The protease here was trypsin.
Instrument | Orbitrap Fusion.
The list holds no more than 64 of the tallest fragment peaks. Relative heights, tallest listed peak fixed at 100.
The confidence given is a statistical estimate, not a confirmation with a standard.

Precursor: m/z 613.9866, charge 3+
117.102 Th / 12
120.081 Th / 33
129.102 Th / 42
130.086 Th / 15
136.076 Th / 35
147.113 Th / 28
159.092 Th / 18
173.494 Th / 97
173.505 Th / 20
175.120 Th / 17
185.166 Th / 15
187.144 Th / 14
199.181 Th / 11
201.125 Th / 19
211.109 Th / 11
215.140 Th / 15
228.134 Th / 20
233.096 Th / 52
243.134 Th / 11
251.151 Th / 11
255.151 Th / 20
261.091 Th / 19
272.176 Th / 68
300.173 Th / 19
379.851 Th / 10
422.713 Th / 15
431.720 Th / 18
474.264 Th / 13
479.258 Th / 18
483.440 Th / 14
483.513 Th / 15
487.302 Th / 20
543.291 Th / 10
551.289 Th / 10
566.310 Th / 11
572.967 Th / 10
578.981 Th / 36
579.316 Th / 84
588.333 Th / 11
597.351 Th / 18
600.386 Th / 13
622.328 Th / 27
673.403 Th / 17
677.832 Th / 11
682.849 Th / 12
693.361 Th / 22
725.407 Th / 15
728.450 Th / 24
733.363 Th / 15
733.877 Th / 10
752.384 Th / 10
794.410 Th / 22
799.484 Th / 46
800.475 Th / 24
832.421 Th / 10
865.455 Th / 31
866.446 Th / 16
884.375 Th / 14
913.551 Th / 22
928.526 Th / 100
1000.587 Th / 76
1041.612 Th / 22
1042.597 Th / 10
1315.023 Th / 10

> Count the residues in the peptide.
17 amino acid residues.

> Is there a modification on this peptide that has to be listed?
Yes: carboxymethylation on C1.

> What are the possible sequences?
C(+58.01)VIHIHTLATAAVSSMK
Confidence: very high
Could also be: none

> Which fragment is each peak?
147.11 = y1, 551.29 = y5, 622.33 = y6, 693.36 = y7, 794.41 = y8, 865.46 = y9, 261.09 = b2, 431.72 = b7^2, 129.10 = y1-H2O, 130.09 = y1-NH3, 422.71 = b7-H2O^2, 479.26 = b8-H2O^2, 233.10 = a2

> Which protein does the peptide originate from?
Gamma-adducin (ADD3, Q9UEY8), residues 228 to 244.

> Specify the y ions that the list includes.
y1, y5, y6, y7, y8 and y9.